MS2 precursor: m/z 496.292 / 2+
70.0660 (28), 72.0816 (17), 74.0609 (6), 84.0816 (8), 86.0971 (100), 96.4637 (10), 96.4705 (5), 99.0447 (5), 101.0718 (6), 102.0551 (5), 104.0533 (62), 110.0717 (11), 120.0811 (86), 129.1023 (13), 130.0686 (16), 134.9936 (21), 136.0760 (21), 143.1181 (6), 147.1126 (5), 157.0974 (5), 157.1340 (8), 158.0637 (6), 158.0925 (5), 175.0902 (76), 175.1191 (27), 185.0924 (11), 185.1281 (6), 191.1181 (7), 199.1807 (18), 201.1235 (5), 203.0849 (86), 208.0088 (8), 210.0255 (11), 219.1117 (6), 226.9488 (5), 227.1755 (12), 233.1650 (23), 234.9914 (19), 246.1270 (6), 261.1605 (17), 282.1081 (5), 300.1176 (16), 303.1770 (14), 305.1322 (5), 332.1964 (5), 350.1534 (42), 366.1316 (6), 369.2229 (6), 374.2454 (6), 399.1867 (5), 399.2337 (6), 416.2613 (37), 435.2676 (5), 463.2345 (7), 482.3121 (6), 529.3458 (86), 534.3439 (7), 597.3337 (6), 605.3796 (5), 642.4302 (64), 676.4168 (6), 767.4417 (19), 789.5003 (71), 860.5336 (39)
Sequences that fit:
  MAFLIIQR [0.99]
Explained intensity: 71%
Bond coverage: 7 of 7
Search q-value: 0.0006
Species: Pristionchus pacificus
Assigned peaks: 86.0971: imm. L/I, 101.0718: imm. Q, 104.0533: imm. M, 120.0811: imm. F, 158.0925: y1-NH3, 175.0902: a2, 175.1191: y1, 191.1181: internal AF-CO, 199.1807: internal LI-CO, 203.0849: b2, 219.1117: internal AF, 227.1755: internal LI, 233.1650: internal FL-CO, 261.1605: internal FL, 303.1770: y2, 332.1964: internal AFL, 350.1534: b3, 374.2454: internal FLI, 399.2337: y3-NH3, 416.2613: y3, 463.2345: b4, 529.3458: y4, 642.4302: y5, 789.5003: y6, 860.5336: y7

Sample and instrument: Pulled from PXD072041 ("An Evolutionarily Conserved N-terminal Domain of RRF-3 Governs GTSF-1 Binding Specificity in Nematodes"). Species in the dataset: Caenorhabditis briggsae and Pristionchus pacificus. The digest was prepared with trypsin. Recorded with HCD fragmentation (instrument: Q Exactive Plus).